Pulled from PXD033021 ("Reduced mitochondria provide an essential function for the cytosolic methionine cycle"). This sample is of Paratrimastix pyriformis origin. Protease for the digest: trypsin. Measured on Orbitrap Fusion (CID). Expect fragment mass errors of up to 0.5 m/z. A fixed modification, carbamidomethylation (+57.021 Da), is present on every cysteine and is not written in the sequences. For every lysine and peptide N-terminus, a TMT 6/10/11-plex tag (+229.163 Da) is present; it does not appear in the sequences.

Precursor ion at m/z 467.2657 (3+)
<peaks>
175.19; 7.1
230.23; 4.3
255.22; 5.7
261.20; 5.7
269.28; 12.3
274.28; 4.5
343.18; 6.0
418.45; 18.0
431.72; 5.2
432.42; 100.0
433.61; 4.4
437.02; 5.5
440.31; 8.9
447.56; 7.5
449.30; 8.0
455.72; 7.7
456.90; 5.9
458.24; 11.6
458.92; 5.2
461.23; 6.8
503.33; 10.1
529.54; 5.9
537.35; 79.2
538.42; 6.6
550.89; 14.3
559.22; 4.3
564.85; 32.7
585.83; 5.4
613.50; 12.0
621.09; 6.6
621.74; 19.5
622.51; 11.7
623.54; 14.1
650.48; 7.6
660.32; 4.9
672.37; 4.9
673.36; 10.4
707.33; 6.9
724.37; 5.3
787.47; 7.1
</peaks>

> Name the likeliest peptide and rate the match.
LCFGRPPAPR (prob. 0.99)

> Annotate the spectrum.
175.19 = y1, 440.31 = y4, 537.35 = y5, 269.28 = y5²⁺, 449.30 = y8²⁺, 503.33 = b2, 650.48 = b3, 707.33 = b4, 432.42 = b5²⁺, 564.85 = b8²⁺, 613.50 = b9²⁺, 255.22 = y2-NH3, 538.42 = y5 M+1

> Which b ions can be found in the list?
b2, b3, b4, b5, b8 and b9.

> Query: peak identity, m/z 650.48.
m/z 650.48, ion b3, the first 3 residues (LCF), charge 1+.

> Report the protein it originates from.
Mannosyltransferase (PAPYR_8194, A0ABQ8UB77), residues 321 to 330.

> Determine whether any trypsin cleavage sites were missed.
No.